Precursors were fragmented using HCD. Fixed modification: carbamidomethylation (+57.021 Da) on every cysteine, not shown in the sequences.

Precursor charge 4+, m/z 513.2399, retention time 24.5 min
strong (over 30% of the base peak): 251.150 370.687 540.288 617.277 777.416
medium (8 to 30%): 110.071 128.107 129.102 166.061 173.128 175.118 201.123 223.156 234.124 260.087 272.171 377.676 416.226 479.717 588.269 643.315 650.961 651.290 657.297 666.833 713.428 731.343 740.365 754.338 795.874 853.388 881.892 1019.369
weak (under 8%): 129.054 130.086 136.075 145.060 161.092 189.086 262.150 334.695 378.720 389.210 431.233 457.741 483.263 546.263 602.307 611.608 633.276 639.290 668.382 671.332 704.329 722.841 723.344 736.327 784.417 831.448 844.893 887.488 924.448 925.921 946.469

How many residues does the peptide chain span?
18 amino acid residues.

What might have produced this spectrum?
* VTSGDEEEEKDYKGPNPR: 99%

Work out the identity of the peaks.
175.118 = y1; 272.171 = y2; 483.263 = y4; 540.288 = y5; 668.382 = y6; 334.695 = y6++; 831.448 = y7; 416.226 = y7++; 946.469 = y8; 602.307 = y10++; 666.833 = y11++; 731.343 = y12++; 795.874 = y13++; 853.388 = y14++; 881.892 = y15++; 588.269 = y15+++; 617.277 = y16+++; 650.961 = y17+++; 201.123 = b2; 722.841 = y12-NH3++; 173.128 = a2; 260.087 = internal SGD; 136.075 = Imm-Y; 723.344 = y12-NH3++ 13C

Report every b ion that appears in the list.
b2.

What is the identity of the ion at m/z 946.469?
m/z 946.469 is due to y8, that is, the last 8 residues (DYKGPNPR), charge 1+.

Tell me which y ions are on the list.
y1, y2, y4, y5, y6, y7, y8, y10, y11, y12, y13, y14, y15, y16 and y17.

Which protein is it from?
Endoplasmic reticulum lectin 1 (ERLEC1, Q96DZ1), residues 84 to 101.